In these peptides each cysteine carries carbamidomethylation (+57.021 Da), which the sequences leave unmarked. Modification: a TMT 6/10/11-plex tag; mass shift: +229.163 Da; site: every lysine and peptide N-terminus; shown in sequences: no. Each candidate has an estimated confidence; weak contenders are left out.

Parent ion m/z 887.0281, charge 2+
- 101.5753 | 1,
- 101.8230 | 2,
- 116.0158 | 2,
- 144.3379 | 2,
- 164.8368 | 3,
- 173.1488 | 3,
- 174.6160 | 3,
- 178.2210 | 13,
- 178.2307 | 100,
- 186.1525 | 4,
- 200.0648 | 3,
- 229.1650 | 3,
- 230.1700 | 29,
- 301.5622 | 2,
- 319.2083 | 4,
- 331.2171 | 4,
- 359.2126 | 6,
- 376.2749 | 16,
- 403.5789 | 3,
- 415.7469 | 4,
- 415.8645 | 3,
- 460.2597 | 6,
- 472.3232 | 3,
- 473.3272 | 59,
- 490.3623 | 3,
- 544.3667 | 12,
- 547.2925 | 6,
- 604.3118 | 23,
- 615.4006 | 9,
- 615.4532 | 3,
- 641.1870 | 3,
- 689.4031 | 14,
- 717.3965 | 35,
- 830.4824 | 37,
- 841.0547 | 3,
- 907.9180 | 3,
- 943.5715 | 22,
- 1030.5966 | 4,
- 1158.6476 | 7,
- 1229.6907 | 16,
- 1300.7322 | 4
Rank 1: ETSGIILSQAAPK
Confidence in the match: 0.99
PTMs: only the fixed ones; Monoisotopic mass: 1772.0449 Da; Error: -1.9 ppm; Share of listed intensity explained: 65%; Bond coverage: 12 of 12; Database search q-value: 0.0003; Neutral mass: 1772.042 Da; Residues the ladder does not order: none
What each peak is: 230.1700 -> whole tag, 331.2171 -> a1, 359.2126 -> b1, 376.2749 -> y1, 415.7469 -> y6^2, 460.2597 -> b2, 473.3272 -> y2, 544.3667 -> y3, 547.2925 -> b3, 604.3118 -> b4, 615.4006 -> y4, 689.4031 -> a5, 717.3965 -> b5, 830.4824 -> b6, 943.5715 -> b7, 1030.5966 -> b8, 1158.6476 -> b9, 1229.6907 -> b10, 1300.7322 -> b11

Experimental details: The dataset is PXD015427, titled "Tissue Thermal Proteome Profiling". Sample: Rattus norvegicus. The peptides come from proteins digested with trypsin. Precursors were fragmented using HCD; instrument: Q Exactive.